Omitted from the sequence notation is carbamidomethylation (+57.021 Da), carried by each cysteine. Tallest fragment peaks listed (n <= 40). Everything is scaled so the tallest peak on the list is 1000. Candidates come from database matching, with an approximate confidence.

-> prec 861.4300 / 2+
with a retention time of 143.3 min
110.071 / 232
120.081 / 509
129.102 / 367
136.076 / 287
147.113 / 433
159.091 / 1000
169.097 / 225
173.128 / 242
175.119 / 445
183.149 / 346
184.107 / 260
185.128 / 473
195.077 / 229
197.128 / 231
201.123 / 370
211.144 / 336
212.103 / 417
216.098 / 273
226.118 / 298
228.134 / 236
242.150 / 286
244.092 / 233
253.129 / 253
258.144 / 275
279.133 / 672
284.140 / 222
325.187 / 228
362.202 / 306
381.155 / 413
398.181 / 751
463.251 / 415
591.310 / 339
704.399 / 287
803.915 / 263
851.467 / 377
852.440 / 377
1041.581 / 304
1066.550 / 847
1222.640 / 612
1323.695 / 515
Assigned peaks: y1 +K at 147.113, y3 +SQ at 362.202, y4 +T at 463.251, y5 +Q at 591.310, y6 +L at 704.399, y7 +F at 851.467, y9 +SQ at 1066.550, y11 +GV at 1222.640, y12 +T at 1323.695, y14²⁺ +PW at 803.915, b2 +NP at 212.103, b3 +W at 398.181, y1-H2O at 129.102, y2-NH3 at 258.144, b2-NH3 at 195.077, b3-NH3 at 381.155, a2 at 184.107, internal-SQ at 216.098, internal-LQ at 242.150, internal-PW at 284.140, F immonium at 120.081, W immonium at 159.091
Best match: NPWTGVSQFLQTSQK via the M+1 peak - 0.90
Chemical formula: C77H117N21O24 | Matched intensity: 62% | Backbone bonds with an ion: 11 of 14 | Protein: Ethanolamine-phosphate cytidylyltransferase (PCYT2, Q99447) | Residues: 185-199 | Organism: Homo sapiens | Order taken from the database: G5-V6, S7-Q8, S13-Q14

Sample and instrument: Source species: Homo sapiens. Experimental condition: material: prostate tissue, FFPE radical prostatectomy; method: Super-SILAC spike-in standard, Q Exactive; extract: whole cell protein extract, FASP digest, SAX fractionation. Digestion was done with trypsin. Dissociation method: HCD.